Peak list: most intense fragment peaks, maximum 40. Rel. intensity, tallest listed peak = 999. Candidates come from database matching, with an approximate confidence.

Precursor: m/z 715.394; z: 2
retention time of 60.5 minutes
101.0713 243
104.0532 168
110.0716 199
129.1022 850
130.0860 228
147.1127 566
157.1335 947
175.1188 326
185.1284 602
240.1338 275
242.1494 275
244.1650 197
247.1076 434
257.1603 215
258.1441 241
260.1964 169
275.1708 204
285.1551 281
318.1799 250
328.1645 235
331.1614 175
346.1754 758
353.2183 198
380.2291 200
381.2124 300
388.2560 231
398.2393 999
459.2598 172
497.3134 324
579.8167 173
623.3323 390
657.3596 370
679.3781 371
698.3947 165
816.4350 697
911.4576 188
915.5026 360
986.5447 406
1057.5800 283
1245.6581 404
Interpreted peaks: y1 +K 147.1127; y2 +I 260.1964; y3 +Q 388.2560; y5 +YQ 679.3781; y6 +H 816.4350; y7 +V 915.5026; y8 +A 986.5447; y9 +A 1057.5800; y10++ +T 579.8167; y11 +S 1245.6581; y11++ 623.3323; b2 +AL 185.1284; y1-H2O 129.1022; y1-NH3 130.0860; a2 157.1335; a3 244.1650; QI internal 242.1494; STAA internal 331.1614; imm(Q) 101.0713; imm(H) 110.0716
Peptide matches:
  ALSTAAVHYQQIK: confident
Modified residues: none | Elemental formula: C64H104N18O19 | Calculated monoisotopic mass: 1428.7725 Da | Intensity explained: 55% | Backbone bonds with an ion: 10 of 12 | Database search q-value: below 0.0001 | Protein match: 5-aminolevulinate synthase, non-specific, mitochondrial (ALAS1, P13196) | Position in protein: 47-59 | Taxon: Homo sapiens | Residues the ladder does not order: A1-L2, Y9-Q10

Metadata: Organisms in this study: Homo sapiens and Mus musculus. The protein sample was treated with trypsin for digestion. The mass spectrometer was Q Exactive.